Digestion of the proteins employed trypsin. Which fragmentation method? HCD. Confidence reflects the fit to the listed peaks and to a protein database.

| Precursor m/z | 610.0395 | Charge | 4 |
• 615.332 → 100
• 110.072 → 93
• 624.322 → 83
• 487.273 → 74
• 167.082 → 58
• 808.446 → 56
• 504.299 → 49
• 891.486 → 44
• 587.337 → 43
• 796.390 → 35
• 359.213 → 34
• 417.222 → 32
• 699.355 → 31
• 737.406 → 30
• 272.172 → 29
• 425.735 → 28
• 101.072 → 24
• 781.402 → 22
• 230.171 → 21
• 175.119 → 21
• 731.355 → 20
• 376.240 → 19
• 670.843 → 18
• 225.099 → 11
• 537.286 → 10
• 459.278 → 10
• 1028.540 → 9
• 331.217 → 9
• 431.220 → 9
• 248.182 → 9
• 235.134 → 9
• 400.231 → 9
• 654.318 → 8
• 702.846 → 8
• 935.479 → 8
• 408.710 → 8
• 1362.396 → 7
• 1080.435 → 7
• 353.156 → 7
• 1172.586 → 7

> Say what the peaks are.
175.119: y1 +R, 272.172: y2 +P, 400.231: y3 +Q, 537.286: y4 +H, 624.322: y5 +S, 737.406: y6 +I, 808.446: y7 +A, 654.318: y12++, 702.846: y13++ +P, 731.355: y14++ +G, 359.213: b1 +(+229.16)-E, 487.273: b2 +Q, 615.332: b3 +Q, 891.486: y8-CH4SO, 1028.540: y9-CH4SO, 670.843: y13-CH4SO++, 699.355: y14-CH4SO++, 781.402: b5-H3PO4, 935.479: b7-H3PO4, 331.217: a1, 459.278: a2, 587.337: a3, 225.099: SH internal, 353.156: SHQ internal, 101.072: imm Q, 110.072: imm H, 230.171: tag ion

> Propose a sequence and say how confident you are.
(+229.16)-EQQPS(+79.97)PGPAGSHM(+15.99)AISHQPR
Assignment confidence: very high, 99%

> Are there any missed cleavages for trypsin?
No, none.